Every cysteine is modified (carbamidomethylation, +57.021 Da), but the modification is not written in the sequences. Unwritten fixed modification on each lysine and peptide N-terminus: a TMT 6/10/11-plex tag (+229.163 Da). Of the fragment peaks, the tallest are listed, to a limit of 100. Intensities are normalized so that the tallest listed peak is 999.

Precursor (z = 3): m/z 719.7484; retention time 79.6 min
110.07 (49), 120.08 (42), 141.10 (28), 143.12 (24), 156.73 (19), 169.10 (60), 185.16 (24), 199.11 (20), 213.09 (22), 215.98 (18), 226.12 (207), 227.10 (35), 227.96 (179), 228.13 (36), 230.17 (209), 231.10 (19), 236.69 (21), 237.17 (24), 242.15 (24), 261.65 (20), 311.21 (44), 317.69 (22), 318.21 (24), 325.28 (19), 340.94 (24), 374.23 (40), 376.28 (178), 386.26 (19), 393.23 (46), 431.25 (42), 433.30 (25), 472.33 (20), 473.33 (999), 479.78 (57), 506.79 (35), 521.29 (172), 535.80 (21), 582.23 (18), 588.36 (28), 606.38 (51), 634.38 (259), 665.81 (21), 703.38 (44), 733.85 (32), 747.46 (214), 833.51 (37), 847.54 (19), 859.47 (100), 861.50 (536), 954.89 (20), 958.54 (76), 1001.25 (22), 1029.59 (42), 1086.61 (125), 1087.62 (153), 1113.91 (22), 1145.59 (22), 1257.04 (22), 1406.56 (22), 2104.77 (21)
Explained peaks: 376.28 = y1, 473.33 = y2, 237.17 = y2++, 588.36 = y3, 703.38 = y4, 859.47 = y6, 393.23 = b1, 521.29 = b2, 634.38 = b3, 747.46 = b4, 861.50 = b5, 1029.59 = b7, 1086.61 = b8, 606.38 = a3, 833.51 = a5, 141.10 = int PA-CO, 169.10 = int PA, 213.09 = int DP, 226.12 = int PAG, 228.13 = int LN, 242.15 = int QI, 230.17 = intact tag, 1087.62 = b8 13C
First choice: YQILNPAGIVGVDDPK
Confidence: 99%
Alternatives: none
Elemental formula: C93[13C]8H163N21[15N]2O28
Theoretical neutral mass: 2156.2247 Da
Mass error: -0.6 ppm
Explained intensity: 75%
Bond coverage: 12 of 15
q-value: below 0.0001
Source protein: RH59876p (Mhc-RB, B8A423)
Protein positions: 723-738
Organism: Drosophila melanogaster
Neutral mass: 2156.223 Da

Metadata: The sample was sourced from Drosophila melanogaster. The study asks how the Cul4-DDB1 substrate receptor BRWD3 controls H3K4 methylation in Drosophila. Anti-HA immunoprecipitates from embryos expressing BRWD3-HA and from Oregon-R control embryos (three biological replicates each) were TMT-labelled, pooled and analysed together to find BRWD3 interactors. Sample conditions: material: embryos; time: 18-24 h after egg laying; extract: anti-HA immunoprecipitation; mixed conditions: BRWD3-HA IP and Oregon-R control IP, 3 replicates each. The digest was prepared with trypsin. Fragment spectra were generated by HCD and measured on Orbitrap Fusion.